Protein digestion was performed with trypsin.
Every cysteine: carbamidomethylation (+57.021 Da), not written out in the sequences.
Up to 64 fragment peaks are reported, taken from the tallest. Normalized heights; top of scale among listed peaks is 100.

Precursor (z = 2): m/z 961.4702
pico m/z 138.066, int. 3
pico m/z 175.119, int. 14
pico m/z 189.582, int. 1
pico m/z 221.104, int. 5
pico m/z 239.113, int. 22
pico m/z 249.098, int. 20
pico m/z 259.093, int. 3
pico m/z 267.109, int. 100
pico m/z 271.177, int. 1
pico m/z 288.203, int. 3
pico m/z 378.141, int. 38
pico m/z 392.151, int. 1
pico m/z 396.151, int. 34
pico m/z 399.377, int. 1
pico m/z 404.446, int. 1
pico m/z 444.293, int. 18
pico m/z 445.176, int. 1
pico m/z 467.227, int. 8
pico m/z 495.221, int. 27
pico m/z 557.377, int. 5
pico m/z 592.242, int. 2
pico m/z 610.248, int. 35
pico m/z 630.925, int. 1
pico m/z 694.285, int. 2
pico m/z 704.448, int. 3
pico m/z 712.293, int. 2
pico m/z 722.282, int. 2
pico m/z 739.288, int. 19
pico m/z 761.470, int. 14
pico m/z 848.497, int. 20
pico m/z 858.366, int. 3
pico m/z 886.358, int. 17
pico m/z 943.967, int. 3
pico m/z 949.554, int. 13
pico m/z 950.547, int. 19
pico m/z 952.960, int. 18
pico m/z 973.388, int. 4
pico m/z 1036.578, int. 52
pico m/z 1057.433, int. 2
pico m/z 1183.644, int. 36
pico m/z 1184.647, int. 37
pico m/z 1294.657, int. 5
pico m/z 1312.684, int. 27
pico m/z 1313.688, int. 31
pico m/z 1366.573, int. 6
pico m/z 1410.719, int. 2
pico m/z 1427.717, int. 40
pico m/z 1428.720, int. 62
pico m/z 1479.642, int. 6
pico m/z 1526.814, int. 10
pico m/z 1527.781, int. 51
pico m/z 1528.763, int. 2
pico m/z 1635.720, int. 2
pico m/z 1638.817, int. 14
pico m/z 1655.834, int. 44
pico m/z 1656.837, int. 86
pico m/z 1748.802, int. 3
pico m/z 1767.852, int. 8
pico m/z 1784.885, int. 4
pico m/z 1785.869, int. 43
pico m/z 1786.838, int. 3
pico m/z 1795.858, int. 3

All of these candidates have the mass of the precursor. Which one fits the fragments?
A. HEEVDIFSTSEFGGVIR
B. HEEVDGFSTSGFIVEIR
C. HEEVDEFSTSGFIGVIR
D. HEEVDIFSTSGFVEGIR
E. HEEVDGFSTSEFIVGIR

Selected: C, HEEVDEFSTSGFIGVIR. b and y ions matched: 12 for A, 11 for B, 21 for C, 11 for D and 14 for E.

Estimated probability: 99%
Assigned peaks:
| m/z | ion |
|---|---|
| 175.119 | y1 +R |
| 288.203 | y2 +I |
| 444.293 | y4 +GV |
| 557.377 | y5 +I |
| 704.448 | y6 +F |
| 761.470 | y7 +G |
| 848.497 | y8 +S |
| 949.554 | y9 +T |
| 1036.578 | y10 +S |
| 1183.644 | y11 +F |
| 1312.684 | y12 +E |
| 1427.717 | y13 +D |
| 1655.834 | y15 +EV |
| 1784.885 | y16 +E |
| 267.109 | b2 +HE |
| 396.151 | b3 +E |
| 495.221 | b4 +V |
| 610.248 | b5 +D |
| 739.288 | b6 +E |
| 886.358 | b7 +F |
| 973.388 | b8 +S |
| 271.177 | y2-NH3 |
| 1638.817 | y15-NH3 |
| 1767.852 | y16-NH3 |
| 249.098 | b2-H2O |
| 378.141 | b3-H2O |
| 592.242 | b5-H2O |
| 239.113 | a2 |
| 467.227 | a4 |
| 858.366 | a7 |
| 952.960 | precursor-NH3²⁺ |
| 259.093 | internal-EE |
| 1184.647 | y11 M+1 |
| 1313.688 | y12 M+1 |
| 1428.720 | y13 M+1 |
| 1656.837 | y15 M+1 |